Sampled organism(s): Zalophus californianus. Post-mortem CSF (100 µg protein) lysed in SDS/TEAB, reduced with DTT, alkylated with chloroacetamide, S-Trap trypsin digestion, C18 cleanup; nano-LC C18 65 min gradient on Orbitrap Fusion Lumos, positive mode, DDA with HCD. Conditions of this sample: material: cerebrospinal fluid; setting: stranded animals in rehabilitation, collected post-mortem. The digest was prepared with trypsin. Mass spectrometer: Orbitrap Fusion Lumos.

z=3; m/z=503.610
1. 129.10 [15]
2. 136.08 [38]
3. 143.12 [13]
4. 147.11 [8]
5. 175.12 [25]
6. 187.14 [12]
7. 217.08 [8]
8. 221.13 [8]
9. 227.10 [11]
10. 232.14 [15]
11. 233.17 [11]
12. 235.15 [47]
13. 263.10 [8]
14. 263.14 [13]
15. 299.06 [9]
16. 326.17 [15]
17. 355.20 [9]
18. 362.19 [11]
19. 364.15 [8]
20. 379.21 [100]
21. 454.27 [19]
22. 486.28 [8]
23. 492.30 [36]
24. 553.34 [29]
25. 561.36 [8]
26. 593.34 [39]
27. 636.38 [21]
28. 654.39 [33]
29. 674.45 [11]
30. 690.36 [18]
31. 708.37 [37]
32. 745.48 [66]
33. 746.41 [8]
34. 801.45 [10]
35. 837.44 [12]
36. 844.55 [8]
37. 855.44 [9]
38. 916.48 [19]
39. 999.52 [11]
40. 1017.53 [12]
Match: KPEVVTFDTIFGR [99%]
Modifications: none; Share of listed intensity explained: 63%; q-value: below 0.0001; Organism: Zalophus californianus; Residues whose order the peaks leave open: K1-E3
Peak labels:
y1	175.12
y2	232.14
y3	379.21
y4	492.30
y5	593.34
y6	708.37
y7	855.44
b3	355.20
b4	454.27
b5	553.34
b6	654.39
b7	801.45
b8	916.48
b9	1017.53
y3-17	362.19
y6-18	690.36
b6-18	636.38
b9-18	999.52
int(DT)	217.08
int(PE)	227.10
int(FD)	263.10
int(PEV)	326.17
int(TFD)	364.15
Further peaks fit a co-eluting peptide: YVALTSLLK/2 at m/z 504.31, with y1 147.11, b2 263.14, y5 561.36, y6 674.45, y7 745.48, y8 844.55